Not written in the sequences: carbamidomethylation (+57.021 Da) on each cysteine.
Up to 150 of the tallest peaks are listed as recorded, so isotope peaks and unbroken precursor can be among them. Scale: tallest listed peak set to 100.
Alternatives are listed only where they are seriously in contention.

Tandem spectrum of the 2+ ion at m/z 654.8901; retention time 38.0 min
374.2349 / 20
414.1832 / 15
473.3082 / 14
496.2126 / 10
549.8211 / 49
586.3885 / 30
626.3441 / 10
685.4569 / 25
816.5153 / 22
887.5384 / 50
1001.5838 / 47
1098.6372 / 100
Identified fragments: 374.23 y(3), 473.31 y(4), 586.39 y(5), 685.46 y(6), 816.52 y(7), 887.54 y(8), 1001.58 y(9), 1098.64 y(10), 549.82 y(10)++, 414.18 PNAM internal
Match: PLPNAMVLVNLK [99%]
PTMs: none
Elemental formula: C60H105N15O15S
Calculated mass: 1307.7635 Da
Intensity explained: 95%
Bond coverage: 8 of 11
Measured neutral mass: 1307.766 Da

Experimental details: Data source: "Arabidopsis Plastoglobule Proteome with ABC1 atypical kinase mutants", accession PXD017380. This one is from Arabidopsis thaliana. Sample conditions: strain: Col-0; time: 2.5 weeks growth; medium: soil, 16 hour photoperiod. Cleaved with trypsin. Measurements were performed with Q Exactive as the instrument.